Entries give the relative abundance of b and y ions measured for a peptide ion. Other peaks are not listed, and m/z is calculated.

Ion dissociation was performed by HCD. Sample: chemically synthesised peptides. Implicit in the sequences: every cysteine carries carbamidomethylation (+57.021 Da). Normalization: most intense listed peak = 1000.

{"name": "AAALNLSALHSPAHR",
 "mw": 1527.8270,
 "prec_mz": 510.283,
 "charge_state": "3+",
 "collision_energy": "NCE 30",
 "ions": [
  {"MZ": 1088.596, "I": 23, "ann": "y10"},
  {"MZ": 975.512, "I": 206, "ann": "y9"},
  {"MZ": 888.480, "I": 119, "ann": "y8"},
  {"MZ": 817.443, "I": 116, "ann": "y7"},
  {"MZ": 729.402, "I": 94, "ann": "y14^2"},
  {"MZ": 704.359, "I": 357, "ann": "y6"},
  {"MZ": 693.884, "I": 662, "ann": "y13^2"},
  {"MZ": 658.365, "I": 562, "ann": "y12^2"},
  {"MZ": 601.823, "I": 1000, "ann": "y11^2"},
  {"MZ": 567.300, "I": 353, "ann": "y5"},
  {"MZ": 544.802, "I": 381, "ann": "y10^2"},
  {"MZ": 488.260, "I": 429, "ann": "y9^2"},
  {"MZ": 480.268, "I": 266, "ann": "y4"},
  {"MZ": 444.744, "I": 83, "ann": "y8^2"},
  {"MZ": 441.246, "I": 34, "ann": "b5"},
  {"MZ": 409.225, "I": 75, "ann": "y7^2"},
  {"MZ": 383.215, "I": 20, "ann": "y3"},
  {"MZ": 352.683, "I": 69, "ann": "y6^2"},
  {"MZ": 214.119, "I": 406, "ann": "b3"},
  {"MZ": 175.119, "I": 377, "ann": "y1"},
  {"MZ": 143.081, "I": 506, "ann": "b2"}
]}

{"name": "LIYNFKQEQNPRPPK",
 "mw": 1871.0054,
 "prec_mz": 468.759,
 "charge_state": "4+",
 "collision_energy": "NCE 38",
 "ions": [
  {"MZ": 1221.670, "I": 74, "ann": "y10"},
  {"MZ": 1093.575, "I": 377, "ann": "y9"},
  {"MZ": 965.516, "I": 331, "ann": "y8"},
  {"MZ": 836.474, "I": 243, "ann": "y7"},
  {"MZ": 823.426, "I": 146, "ann": "y13^2"},
  {"MZ": 741.894, "I": 114, "ann": "y12^2"},
  {"MZ": 708.415, "I": 385, "ann": "y6"},
  {"MZ": 684.873, "I": 148, "ann": "y11^2"},
  {"MZ": 611.339, "I": 219, "ann": "y10^2"},
  {"MZ": 594.372, "I": 1000, "ann": "y5"},
  {"MZ": 547.291, "I": 74, "ann": "y9^2"},
  {"MZ": 497.319, "I": 86, "ann": "y4"},
  {"MZ": 494.932, "I": 17, "ann": "y12^3"},
  {"MZ": 341.218, "I": 524, "ann": "y3"},
  {"MZ": 297.690, "I": 132, "ann": "y5^2"},
  {"MZ": 249.163, "I": 303, "ann": "y4^2"},
  {"MZ": 244.166, "I": 236, "ann": "y2"},
  {"MZ": 227.175, "I": 133, "ann": "b2"},
  {"MZ": 171.113, "I": 15, "ann": "y3^2"},
  {"MZ": 147.113, "I": 127, "ann": "y1"}
]}

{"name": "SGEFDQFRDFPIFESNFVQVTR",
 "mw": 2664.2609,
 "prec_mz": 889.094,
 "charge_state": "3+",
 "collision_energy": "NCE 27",
 "ions": [
  {"MZ": 1439.659, "I": 383, "ann": "b12"},
  {"MZ": 1229.522, "I": 636, "ann": "b10"},
  {"MZ": 1226.616, "I": 742, "ann": "y10"},
  {"MZ": 1196.590, "I": 336, "ann": "y19^2"},
  {"MZ": 1079.548, "I": 786, "ann": "y9"},
  {"MZ": 950.505, "I": 1000, "ann": "y8"},
  {"MZ": 927.979, "I": 247, "ann": "y15^2"},
  {"MZ": 863.473, "I": 694, "ann": "y7"},
  {"MZ": 749.430, "I": 423, "ann": "y6"},
  {"MZ": 720.333, "I": 388, "ann": "b12^2"},
  {"MZ": 718.880, "I": 329, "ann": "y12^2"},
  {"MZ": 663.791, "I": 491, "ann": "b11^2"},
  {"MZ": 615.265, "I": 224, "ann": "b10^2"},
  {"MZ": 602.362, "I": 634, "ann": "y5"},
  {"MZ": 503.294, "I": 424, "ann": "y4"},
  {"MZ": 375.235, "I": 330, "ann": "y3"},
  {"MZ": 276.167, "I": 278, "ann": "y2"},
  {"MZ": 274.103, "I": 200, "ann": "b3"},
  {"MZ": 175.119, "I": 327, "ann": "y1"}
]}

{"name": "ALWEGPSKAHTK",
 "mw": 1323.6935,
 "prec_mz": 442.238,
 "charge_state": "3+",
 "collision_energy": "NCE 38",
 "ions": [
  {"MZ": 954.500, "I": 348, "ann": "y9"},
  {"MZ": 825.458, "I": 1000, "ann": "y8"},
  {"MZ": 768.436, "I": 324, "ann": "y7"},
  {"MZ": 671.383, "I": 438, "ann": "y6"},
  {"MZ": 584.352, "I": 270, "ann": "y5"},
  {"MZ": 570.793, "I": 98, "ann": "y10^2"},
  {"MZ": 539.277, "I": 86, "ann": "b10^2"},
  {"MZ": 477.754, "I": 100, "ann": "y9^2"},
  {"MZ": 456.257, "I": 701, "ann": "y4"},
  {"MZ": 413.233, "I": 558, "ann": "y8^2"},
  {"MZ": 385.219, "I": 838, "ann": "y3"},
  {"MZ": 384.722, "I": 276, "ann": "y7^2"},
  {"MZ": 371.208, "I": 49, "ann": "b3"},
  {"MZ": 336.195, "I": 28, "ann": "y6^2"},
  {"MZ": 248.160, "I": 685, "ann": "y2"},
  {"MZ": 193.113, "I": 19, "ann": "y3^2"},
  {"MZ": 185.128, "I": 430, "ann": "b2"},
  {"MZ": 147.113, "I": 525, "ann": "y1"}
]}

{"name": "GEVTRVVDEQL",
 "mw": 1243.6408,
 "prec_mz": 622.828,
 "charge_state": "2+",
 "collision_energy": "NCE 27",
 "ions": [
  {"MZ": 1113.553, "I": 315, "ann": "b10"},
  {"MZ": 1058.584, "I": 83, "ann": "y9"},
  {"MZ": 985.495, "I": 729, "ann": "b9"},
  {"MZ": 959.516, "I": 127, "ann": "y8"},
  {"MZ": 858.468, "I": 35, "ann": "y7"},
  {"MZ": 856.452, "I": 542, "ann": "b8"},
  {"MZ": 741.425, "I": 1000, "ann": "b7"},
  {"MZ": 702.367, "I": 15, "ann": "y6"},
  {"MZ": 642.357, "I": 225, "ann": "b6"},
  {"MZ": 603.298, "I": 27, "ann": "y5"},
  {"MZ": 557.280, "I": 114, "ann": "b10^2"},
  {"MZ": 543.289, "I": 160, "ann": "b5"},
  {"MZ": 529.796, "I": 9, "ann": "y9^2"},
  {"MZ": 504.230, "I": 60, "ann": "y4"},
  {"MZ": 493.251, "I": 180, "ann": "b9^2"},
  {"MZ": 428.730, "I": 43, "ann": "b8^2"},
  {"MZ": 389.203, "I": 39, "ann": "y3"},
  {"MZ": 387.187, "I": 34, "ann": "b4"},
  {"MZ": 286.140, "I": 75, "ann": "b3"},
  {"MZ": 260.160, "I": 204, "ann": "y2"},
  {"MZ": 187.071, "I": 269, "ann": "b2"},
  {"MZ": 132.102, "I": 128, "ann": "y1"}
]}

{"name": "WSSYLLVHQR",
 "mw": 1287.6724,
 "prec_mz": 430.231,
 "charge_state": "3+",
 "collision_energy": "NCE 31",
 "ions": [
  {"MZ": 928.536, "I": 93, "ann": "y7"},
  {"MZ": 765.473, "I": 475, "ann": "y6"},
  {"MZ": 652.389, "I": 950, "ann": "y5"},
  {"MZ": 551.804, "I": 130, "ann": "y9^2"},
  {"MZ": 539.305, "I": 999, "ann": "y4"},
  {"MZ": 508.288, "I": 94, "ann": "y8^2"},
  {"MZ": 464.772, "I": 128, "ann": "y7^2"},
  {"MZ": 440.236, "I": 1000, "ann": "y3"},
  {"MZ": 383.240, "I": 197, "ann": "y6^2"},
  {"MZ": 326.698, "I": 133, "ann": "y5^2"},
  {"MZ": 303.178, "I": 286, "ann": "y2"},
  {"MZ": 274.119, "I": 44, "ann": "b2"},
  {"MZ": 270.156, "I": 136, "ann": "y4^2"},
  {"MZ": 220.622, "I": 266, "ann": "y3^2"},
  {"MZ": 175.119, "I": 181, "ann": "y1"}
]}

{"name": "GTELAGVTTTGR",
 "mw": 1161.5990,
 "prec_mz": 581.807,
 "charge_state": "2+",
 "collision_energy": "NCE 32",
 "ions": [
  {"MZ": 1004.537, "I": 54, "ann": "y10"},
  {"MZ": 875.495, "I": 203, "ann": "y9"},
  {"MZ": 830.425, "I": 2, "ann": "b9"},
  {"MZ": 762.410, "I": 765, "ann": "y8"},
  {"MZ": 729.378, "I": 3, "ann": "b8"},
  {"MZ": 691.373, "I": 1000, "ann": "y7"},
  {"MZ": 634.352, "I": 138, "ann": "y6"},
  {"MZ": 628.330, "I": 8, "ann": "b7"},
  {"MZ": 553.296, "I": 2, "ann": "y11^2"},
  {"MZ": 535.283, "I": 400, "ann": "y5"},
  {"MZ": 529.262, "I": 14, "ann": "b6"},
  {"MZ": 472.240, "I": 33, "ann": "b5"},
  {"MZ": 434.236, "I": 85, "ann": "y4"},
  {"MZ": 401.203, "I": 62, "ann": "b4"},
  {"MZ": 333.188, "I": 35, "ann": "y3"},
  {"MZ": 288.119, "I": 202, "ann": "b3"},
  {"MZ": 232.140, "I": 23, "ann": "y2"},
  {"MZ": 175.119, "I": 20, "ann": "y1"},
  {"MZ": 159.076, "I": 87, "ann": "b2"}
]}

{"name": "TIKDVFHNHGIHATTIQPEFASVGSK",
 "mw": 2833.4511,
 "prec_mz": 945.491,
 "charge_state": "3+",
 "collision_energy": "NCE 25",
 "ions": [
  {"MZ": 1364.706, "I": 240, "ann": "y13"},
  {"MZ": 1263.658, "I": 404, "ann": "y12"},
  {"MZ": 1246.620, "I": 205, "ann": "y23^2"},
  {"MZ": 1189.106, "I": 167, "ann": "y22^2"},
  {"MZ": 1139.572, "I": 183, "ann": "y21^2"},
  {"MZ": 1066.038, "I": 224, "ann": "y20^2"},
  {"MZ": 1049.526, "I": 316, "ann": "y10"},
  {"MZ": 997.508, "I": 269, "ann": "y19^2"},
  {"MZ": 957.503, "I": 1000, "ann": "b17^2"},
  {"MZ": 940.487, "I": 608, "ann": "y18^2"},
  {"MZ": 921.468, "I": 951, "ann": "y9"},
  {"MZ": 893.473, "I": 700, "ann": "b16^2"},
  {"MZ": 871.957, "I": 177, "ann": "y17^2"},
  {"MZ": 836.931, "I": 292, "ann": "b15^2"},
  {"MZ": 786.904, "I": 383, "ann": "y15^2"},
  {"MZ": 735.884, "I": 385, "ann": "b13^2"},
  {"MZ": 700.365, "I": 640, "ann": "b12^2"},
  {"MZ": 458.261, "I": 919, "ann": "b4"},
  {"MZ": 215.139, "I": 164, "ann": "b2"}
]}

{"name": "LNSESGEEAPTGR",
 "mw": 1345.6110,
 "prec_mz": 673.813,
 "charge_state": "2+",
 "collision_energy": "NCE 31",
 "ions": [
  {"MZ": 1233.534, "I": 69, "ann": "y12"},
  {"MZ": 1119.491, "I": 769, "ann": "y11"},
  {"MZ": 1032.459, "I": 272, "ann": "y10"},
  {"MZ": 1014.437, "I": 39, "ann": "b10"},
  {"MZ": 917.385, "I": 48, "ann": "b9"},
  {"MZ": 903.417, "I": 1000, "ann": "y9"},
  {"MZ": 816.385, "I": 642, "ann": "y8"},
  {"MZ": 759.363, "I": 168, "ann": "y7"},
  {"MZ": 630.321, "I": 311, "ann": "y6"},
  {"MZ": 617.271, "I": 45, "ann": "y12^2"},
  {"MZ": 588.262, "I": 31, "ann": "b6"},
  {"MZ": 531.241, "I": 34, "ann": "b5"},
  {"MZ": 501.278, "I": 378, "ann": "y5"},
  {"MZ": 444.209, "I": 68, "ann": "b4"},
  {"MZ": 430.241, "I": 615, "ann": "y4"},
  {"MZ": 333.188, "I": 39, "ann": "y3"},
  {"MZ": 315.166, "I": 155, "ann": "b3"},
  {"MZ": 232.140, "I": 51, "ann": "y2"},
  {"MZ": 228.134, "I": 473, "ann": "b2"},
  {"MZ": 175.119, "I": 77, "ann": "y1"}
]}

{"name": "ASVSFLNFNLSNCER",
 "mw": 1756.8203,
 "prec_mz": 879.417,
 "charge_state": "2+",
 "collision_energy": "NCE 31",
 "ions": [
  {"MZ": 1500.690, "I": 281, "ann": "y12"},
  {"MZ": 1413.658, "I": 279, "ann": "y11"},
  {"MZ": 1266.590, "I": 693, "ann": "y10"},
  {"MZ": 1153.505, "I": 1000, "ann": "y9"},
  {"MZ": 1039.463, "I": 411, "ann": "y8"},
  {"MZ": 892.394, "I": 438, "ann": "y7"},
  {"MZ": 778.351, "I": 250, "ann": "y6"},
  {"MZ": 665.267, "I": 366, "ann": "y5"},
  {"MZ": 345.177, "I": 95, "ann": "b4"},
  {"MZ": 304.162, "I": 72, "ann": "y2"},
  {"MZ": 175.119, "I": 270, "ann": "y1"},
  {"MZ": 159.076, "I": 85, "ann": "b2"}
]}

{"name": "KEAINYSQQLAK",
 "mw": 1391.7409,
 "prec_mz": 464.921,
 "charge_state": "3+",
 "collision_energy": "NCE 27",
 "ions": [
  {"MZ": 1062.521, "I": 49, "ann": "b9"},
  {"MZ": 951.489, "I": 15, "ann": "y8"},
  {"MZ": 934.463, "I": 47, "ann": "b8"},
  {"MZ": 837.446, "I": 248, "ann": "y7"},
  {"MZ": 806.404, "I": 46, "ann": "b7"},
  {"MZ": 719.372, "I": 296, "ann": "b6"},
  {"MZ": 674.383, "I": 1000, "ann": "y6"},
  {"MZ": 587.351, "I": 670, "ann": "y5"},
  {"MZ": 556.309, "I": 655, "ann": "b5"},
  {"MZ": 531.764, "I": 13, "ann": "b9^2"},
  {"MZ": 467.735, "I": 39, "ann": "b8^2"},
  {"MZ": 442.266, "I": 531, "ann": "b4"},
  {"MZ": 419.227, "I": 74, "ann": "y7^2"},
  {"MZ": 403.706, "I": 47, "ann": "b7^2"},
  {"MZ": 360.190, "I": 25, "ann": "b6^2"},
  {"MZ": 331.234, "I": 163, "ann": "y3"},
  {"MZ": 329.182, "I": 231, "ann": "b3"},
  {"MZ": 294.179, "I": 40, "ann": "y5^2"},
  {"MZ": 278.658, "I": 45, "ann": "b5^2"},
  {"MZ": 258.145, "I": 92, "ann": "b2"},
  {"MZ": 218.150, "I": 232, "ann": "y2"},
  {"MZ": 147.113, "I": 228, "ann": "y1"}
]}

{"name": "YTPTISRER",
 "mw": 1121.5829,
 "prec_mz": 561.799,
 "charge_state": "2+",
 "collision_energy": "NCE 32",
 "ions": [
  {"MZ": 948.479, "I": 54, "ann": "b8"},
  {"MZ": 858.479, "I": 257, "ann": "y7"},
  {"MZ": 819.436, "I": 17, "ann": "b7"},
  {"MZ": 761.426, "I": 32, "ann": "y6"},
  {"MZ": 660.379, "I": 30, "ann": "y5"},
  {"MZ": 547.295, "I": 43, "ann": "y4"},
  {"MZ": 480.267, "I": 200, "ann": "y8^2"},
  {"MZ": 460.263, "I": 7, "ann": "y3"},
  {"MZ": 429.743, "I": 1000, "ann": "y7^2"},
  {"MZ": 381.217, "I": 17, "ann": "y6^2"},
  {"MZ": 304.162, "I": 19, "ann": "y2"},
  {"MZ": 265.118, "I": 98, "ann": "b2"},
  {"MZ": 175.119, "I": 186, "ann": "y1"}
]}